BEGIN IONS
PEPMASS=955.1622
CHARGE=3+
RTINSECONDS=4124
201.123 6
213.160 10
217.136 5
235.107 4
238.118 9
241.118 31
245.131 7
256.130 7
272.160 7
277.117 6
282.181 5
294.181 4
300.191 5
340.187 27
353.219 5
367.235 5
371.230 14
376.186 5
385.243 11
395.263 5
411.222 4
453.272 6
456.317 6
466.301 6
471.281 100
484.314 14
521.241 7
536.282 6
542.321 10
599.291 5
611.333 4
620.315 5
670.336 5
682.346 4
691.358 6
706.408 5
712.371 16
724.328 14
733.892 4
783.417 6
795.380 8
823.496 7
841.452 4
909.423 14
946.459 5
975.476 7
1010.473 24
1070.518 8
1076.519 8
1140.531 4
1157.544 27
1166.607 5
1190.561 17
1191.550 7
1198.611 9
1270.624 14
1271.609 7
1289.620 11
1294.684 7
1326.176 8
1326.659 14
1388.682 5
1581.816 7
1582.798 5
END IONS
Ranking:
1. IVPSAPM[Oxidation]VIKDDPTLLFTNAGMNQFK (confidence 0.90)
Error: -0.4 ppm
Explained intensity: 28%
Neutral mass: 2862.465 Da
Peak identities: {"b2": 213.16, "internal PSA-H2O": 238.12, "internal PSA": 256.13, "y2": 294.18, "y4": 536.28, "internal PSAPM[Oxidation]V": 599.29, "b7": 712.37, "y7": 795.38, "y8": 909.42, "y9": 1010.47, "y10-NH3": 1140.53, "y10": 1157.54, "y21-CH4SO++": 1166.61, "y21++": 1198.61, "y11": 1270.62, "y24++": 1326.18, "y14": 1581.82}

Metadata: Sample organism: Maribacter sp. MAR_2009_72. The peptides come from proteins digested with trypsin. Fragmentation by HCD; spectra measured on Q Exactive HF.